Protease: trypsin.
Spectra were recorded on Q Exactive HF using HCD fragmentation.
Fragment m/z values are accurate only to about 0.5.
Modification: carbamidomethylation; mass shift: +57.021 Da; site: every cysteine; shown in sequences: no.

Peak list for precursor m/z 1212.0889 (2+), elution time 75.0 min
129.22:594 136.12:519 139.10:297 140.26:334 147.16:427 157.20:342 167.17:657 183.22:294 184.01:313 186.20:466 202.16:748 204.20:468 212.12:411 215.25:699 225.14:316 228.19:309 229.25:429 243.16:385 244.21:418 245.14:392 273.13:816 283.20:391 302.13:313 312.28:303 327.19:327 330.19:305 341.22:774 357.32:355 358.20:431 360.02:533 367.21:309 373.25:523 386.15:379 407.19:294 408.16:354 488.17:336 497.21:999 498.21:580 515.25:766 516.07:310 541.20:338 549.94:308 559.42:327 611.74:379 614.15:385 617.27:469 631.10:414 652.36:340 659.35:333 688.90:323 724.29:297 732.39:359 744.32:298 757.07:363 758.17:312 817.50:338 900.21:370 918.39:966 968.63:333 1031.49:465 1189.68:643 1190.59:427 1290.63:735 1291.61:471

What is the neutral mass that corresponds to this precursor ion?
2422.163 Da; that is (m/z − 1.00728) times 2.

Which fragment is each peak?
y1 +K	147.16
y3 +LI	373.25
y4 +D	488.17
y5 +E	617.27
y6 +D	732.39
y8 +GE	918.39
y9 +I	1031.49
y11 +GT	1189.68
y12 +T	1290.63
b2 +EI	243.16
b3 +S	330.19
b5 +NA	515.25
b2-H2O	225.14
b5-H2O	497.21
a3	302.13
imm Y	136.12
b5 M+1	516.07
y11 M+1	1190.59

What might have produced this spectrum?
  EISNAIDQYVTGTIGEDEDLIK (confidence 99%)

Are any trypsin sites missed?
No missed cleavages.

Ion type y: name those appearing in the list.
y1, y3, y4, y5, y6, y8, y9, y11 and y12.

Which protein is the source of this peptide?
Bifunctional purine biosynthesis protein ATIC (ATIC, P31939), residues 486 to 507.

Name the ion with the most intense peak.
m/z 497.21 is labelled b5-H2O, which refers to the first 5 residues (EISNA), charge 1+ after loss of water.